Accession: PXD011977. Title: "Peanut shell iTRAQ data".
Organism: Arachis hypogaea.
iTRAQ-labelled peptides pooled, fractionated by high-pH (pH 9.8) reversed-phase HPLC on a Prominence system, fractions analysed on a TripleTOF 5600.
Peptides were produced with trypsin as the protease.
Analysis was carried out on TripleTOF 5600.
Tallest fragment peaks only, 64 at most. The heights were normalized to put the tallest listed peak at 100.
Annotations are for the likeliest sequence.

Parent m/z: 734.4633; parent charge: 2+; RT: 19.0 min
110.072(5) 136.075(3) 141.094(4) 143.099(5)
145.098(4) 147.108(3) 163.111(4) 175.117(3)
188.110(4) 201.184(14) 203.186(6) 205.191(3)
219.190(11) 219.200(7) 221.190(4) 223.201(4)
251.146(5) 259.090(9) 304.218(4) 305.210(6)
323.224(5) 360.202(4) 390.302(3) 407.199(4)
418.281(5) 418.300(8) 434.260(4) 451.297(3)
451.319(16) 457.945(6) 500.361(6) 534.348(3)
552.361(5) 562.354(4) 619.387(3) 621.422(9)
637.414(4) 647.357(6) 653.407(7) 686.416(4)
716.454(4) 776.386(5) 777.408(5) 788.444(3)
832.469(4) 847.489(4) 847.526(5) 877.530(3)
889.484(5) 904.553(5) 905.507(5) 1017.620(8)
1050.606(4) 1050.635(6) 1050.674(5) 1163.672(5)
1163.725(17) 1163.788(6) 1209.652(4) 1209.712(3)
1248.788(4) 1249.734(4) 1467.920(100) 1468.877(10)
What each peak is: a(1) 390.30; b(1) 418.30; y(1) 451.32; a(3) 534.35; b(3) 562.35; y(3) 621.42; b(6) 847.53; b(7) 904.55; b(8) 1017.62; y(8) 1050.64
Shortlist:
  [iTRAQ8plex]-LGSTAIGLK[iTRAQ8plex] (prob. 95%)
Share of listed intensity explained: 15% | Bond coverage: 5 of 8 | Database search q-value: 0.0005 | Precursor neutral mass: 1466.912 Da | Order not shown by the fragments: G2-S3, T4-I6